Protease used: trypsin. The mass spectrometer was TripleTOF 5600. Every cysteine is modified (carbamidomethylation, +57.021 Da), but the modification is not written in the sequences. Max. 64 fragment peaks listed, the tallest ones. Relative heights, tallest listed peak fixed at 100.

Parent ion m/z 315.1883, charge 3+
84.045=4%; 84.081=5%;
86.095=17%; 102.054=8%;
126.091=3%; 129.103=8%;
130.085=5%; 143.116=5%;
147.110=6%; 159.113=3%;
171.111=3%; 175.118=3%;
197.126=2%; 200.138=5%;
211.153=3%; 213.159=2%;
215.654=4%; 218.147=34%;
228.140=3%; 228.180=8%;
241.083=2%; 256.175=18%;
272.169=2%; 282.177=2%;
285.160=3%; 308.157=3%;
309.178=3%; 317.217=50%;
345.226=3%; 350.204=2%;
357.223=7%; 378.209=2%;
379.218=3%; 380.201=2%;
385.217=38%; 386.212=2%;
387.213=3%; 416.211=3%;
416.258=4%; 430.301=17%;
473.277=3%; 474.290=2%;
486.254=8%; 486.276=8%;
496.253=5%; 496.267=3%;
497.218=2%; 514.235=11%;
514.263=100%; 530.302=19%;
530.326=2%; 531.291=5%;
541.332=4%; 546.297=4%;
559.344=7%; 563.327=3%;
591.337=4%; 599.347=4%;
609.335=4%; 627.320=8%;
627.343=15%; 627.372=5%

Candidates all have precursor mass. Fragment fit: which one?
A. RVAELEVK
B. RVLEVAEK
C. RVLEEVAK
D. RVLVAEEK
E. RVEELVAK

The answer is E, RVEELVAK. How many b and y ions match? 3 for A, 2 for B, 6 for C, 2 for D and 11 for E.

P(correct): 99%
Annotation: y1 at 147.110; y2 at 218.147; y3 at 317.217; y3++ at 159.113; y4 at 430.301; y4++ at 215.654; y5 at 559.344; b2 at 256.175; b3 at 385.217; b4 at 514.263; b5 at 627.343; y1-H2O at 129.103; y1-NH3 at 130.085; y2-H2O at 200.138; y5-H2O at 541.332; b4-H2O at 496.253; b5-H2O at 609.335; a2 at 228.180; a3 at 357.223; a5 at 599.347; int(VA-CO) at 143.116; int(VA) at 171.111; int(LV) at 213.159; imm E-H2O at 84.045; imm K-NH3 at 84.081; imm L/I at 86.095; imm E at 102.054